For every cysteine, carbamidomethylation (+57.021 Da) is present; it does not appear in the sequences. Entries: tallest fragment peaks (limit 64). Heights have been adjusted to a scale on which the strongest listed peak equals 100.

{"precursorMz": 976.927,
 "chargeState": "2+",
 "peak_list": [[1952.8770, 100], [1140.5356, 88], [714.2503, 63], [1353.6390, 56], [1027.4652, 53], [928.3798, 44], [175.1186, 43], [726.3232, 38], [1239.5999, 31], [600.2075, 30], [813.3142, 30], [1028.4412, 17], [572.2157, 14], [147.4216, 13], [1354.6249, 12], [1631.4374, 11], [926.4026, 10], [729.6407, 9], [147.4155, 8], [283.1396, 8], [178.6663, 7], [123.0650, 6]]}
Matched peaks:
175.1186 y1
572.2157 a5
600.2075 b5
714.2503 b6
726.3232 y6
813.3142 b7
926.4026 b8
928.3798 y8
1140.5356 y10
1239.5999 y11
1353.6390 y12
Suggested sequence: TDMDHNVIVSDYAAMDR - 0.90
PTMs: none; Elemental formula: C80H125N23O30S2; Intensity explained: 65%; Bonds covered: 7 of 16; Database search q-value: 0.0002; Residues the ladder does not order: T1-H5, S10-D11, Y12-D16

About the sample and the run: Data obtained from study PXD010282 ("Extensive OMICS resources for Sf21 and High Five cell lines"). Organisms in this study: Spodoptera frugiperda and Trichoplusia ni. Recorded for this sample: strain: High Five; material: cells; extract: tryptic peptides, high pH reversed-phase prefractionated; method: MaxQuant Andromeda peak list, HCD FTMS. Cleaved with trypsin. The peak lists were processed by MaxQuant, which moves fragments of known charge to their 1+ m/z.